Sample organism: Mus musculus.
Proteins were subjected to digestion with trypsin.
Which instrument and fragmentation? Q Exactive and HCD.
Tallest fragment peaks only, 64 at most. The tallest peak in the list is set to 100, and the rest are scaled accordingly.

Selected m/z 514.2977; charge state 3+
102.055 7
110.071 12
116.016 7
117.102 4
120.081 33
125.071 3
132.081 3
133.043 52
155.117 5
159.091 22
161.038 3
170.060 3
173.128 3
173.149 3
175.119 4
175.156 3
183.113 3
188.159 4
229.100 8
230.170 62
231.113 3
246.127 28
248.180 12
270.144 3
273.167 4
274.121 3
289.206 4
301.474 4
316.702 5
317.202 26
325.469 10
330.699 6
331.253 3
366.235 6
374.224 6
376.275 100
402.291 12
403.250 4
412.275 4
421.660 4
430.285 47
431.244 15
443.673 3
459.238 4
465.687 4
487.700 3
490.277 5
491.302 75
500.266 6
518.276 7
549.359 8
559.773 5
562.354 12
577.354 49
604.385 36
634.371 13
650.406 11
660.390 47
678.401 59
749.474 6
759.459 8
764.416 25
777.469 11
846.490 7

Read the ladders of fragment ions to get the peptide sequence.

Taking the precursor at m/z 514.2977 with its charge of 3+, we get a neutral mass of 1539.871 Da.

y ions, from the C-terminus, starting at water plus a proton (19.018):
y1 376.275: +357.257 = K(+229.16)
y2 491.302: +115.027 = D
y3 604.385: +113.083 = L/I
y4 764.416: +160.031 = C(+57.02)
MH+ exceeds the last y ion by 776.46, corresponding to residues not identified by this step

b series read N-terminus first; origin at a proton (1.007):
b1 317.202: +316.195 = S with the terminal +229.16
b2 430.285: +113.083 = L/I
b3 577.354: +147.069 = F
b4 678.401: +101.047 = T
b5 777.469: +99.068 = V

[+229.1629]-SIFTVC[+57.0215]LDK[+229.1629] is the matched peptide, and its calculated mass is 1539.874 Da. These steps cannot tell L from I.

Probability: 99%
Peak identities: immonium F = 120.081, immonium C(cam) = 133.043, whole tag = 230.170, internal C[+57.0215]L-CO = 246.127, internal C[+57.0215]L = 274.121, a1 = 289.206, b1 = 317.202, y1 = 376.275, a2 = 402.291, b2-H2O = 412.275, b2 = 430.285, y2 = 491.302, a3 = 549.359, b3 = 577.354, y3 = 604.385, a4 = 650.406, b4-H2O = 660.390, b4 = 678.401, a5 = 749.474, b5-H2O = 759.459, y4 = 764.416, b5 = 777.469